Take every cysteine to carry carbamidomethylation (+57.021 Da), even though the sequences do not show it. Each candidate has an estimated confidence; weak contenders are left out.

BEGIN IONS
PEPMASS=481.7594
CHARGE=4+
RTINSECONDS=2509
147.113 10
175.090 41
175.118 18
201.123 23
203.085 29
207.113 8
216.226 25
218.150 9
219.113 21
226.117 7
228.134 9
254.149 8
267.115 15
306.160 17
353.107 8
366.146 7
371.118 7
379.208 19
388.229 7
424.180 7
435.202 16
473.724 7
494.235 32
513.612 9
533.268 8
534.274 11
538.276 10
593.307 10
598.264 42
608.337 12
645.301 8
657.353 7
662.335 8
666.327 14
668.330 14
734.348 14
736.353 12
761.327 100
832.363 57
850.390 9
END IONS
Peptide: SGVAAPQAQVVLHQPEHR
Estimated confidence: high, 90%
Mass error: +0.5 ppm; Bonds covered: 6 of 17; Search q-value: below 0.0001; Species: Bos taurus; Observed mass: 1923.008 Da
Labelled peaks: 175.118 = y1, 226.117 = b3-H2O, 306.160 = y7+++, 513.612 = y13+++, 538.276 = y4, 593.307 = b7-H2O, 657.353 = y11++, 666.327 = y5
Probably mixed in: MAYYEMR (2+), giving 203.085 = b2, 366.146 = b3, 435.202 = y3, 598.264 = y4, 761.327 = y5, 832.363 = y6

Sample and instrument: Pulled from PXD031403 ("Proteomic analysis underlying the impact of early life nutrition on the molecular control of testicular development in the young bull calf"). Sample organism: Bos taurus. Experimental condition: material: testes parenchyma. Protease: trypsin. Recorded with HCD fragmentation (instrument: Q Exactive).